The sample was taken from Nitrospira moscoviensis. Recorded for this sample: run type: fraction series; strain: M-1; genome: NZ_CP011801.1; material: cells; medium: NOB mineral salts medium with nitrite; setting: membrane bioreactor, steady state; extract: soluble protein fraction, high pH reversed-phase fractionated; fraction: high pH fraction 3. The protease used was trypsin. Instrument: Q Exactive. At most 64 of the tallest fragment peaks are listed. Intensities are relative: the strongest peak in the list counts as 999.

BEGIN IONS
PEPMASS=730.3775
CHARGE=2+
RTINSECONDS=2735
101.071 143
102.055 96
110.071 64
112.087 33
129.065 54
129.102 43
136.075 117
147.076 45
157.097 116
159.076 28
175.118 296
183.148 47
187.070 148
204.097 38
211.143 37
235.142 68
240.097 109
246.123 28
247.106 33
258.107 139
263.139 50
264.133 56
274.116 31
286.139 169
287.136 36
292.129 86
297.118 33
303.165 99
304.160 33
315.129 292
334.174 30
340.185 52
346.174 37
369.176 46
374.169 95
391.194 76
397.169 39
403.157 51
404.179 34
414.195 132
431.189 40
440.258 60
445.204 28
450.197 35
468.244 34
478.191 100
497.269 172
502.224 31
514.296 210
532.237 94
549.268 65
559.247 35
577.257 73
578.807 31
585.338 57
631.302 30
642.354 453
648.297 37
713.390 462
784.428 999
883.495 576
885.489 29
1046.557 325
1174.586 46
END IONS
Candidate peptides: {"VGEQYVAAGAPIER": 0.99}
Monoisotopic mass: 1458.7467 Da
Mass error: -4.3 ppm
Share of listed intensity explained: 85%
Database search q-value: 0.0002
Source protein: Phenylalanine--tRNA ligase alpha subunit (pheS, A0A0K2G826)
Observed mass: 1458.740 Da
What each peak is: y1 (175.118); y2 (304.160); y4 (514.296); y5 (585.338); y6 (642.354); y7 (713.390); y8 (784.428); y9 (883.495); y10 (1046.557); b2 (157.097); b3 (286.139); b4 (414.195); b5 (577.257); y2-NH3 (287.136); y4-NH3 (497.269); y11-H2O(2+) (578.807); b4-NH3 (397.169); b5-H2O (559.247); a2 (129.102); a5 (549.268); int AG (129.065); int GE-CO (159.076); int PI-CO (183.148); int GE (187.070); int PI (211.143); int YV-CO (235.142); int EQ-H2O (240.097); int EQ (258.107); int YV (263.139); int QY-CO (264.133); int QY (292.129); int GEQ-H2O (297.118); int GEQ (315.129); int YVA (334.174); int PIE (340.185); int QYV (391.194); int GEQY (478.191); imm Q (101.071); imm E (102.055); imm R-NH3 (112.087); imm Y (136.075)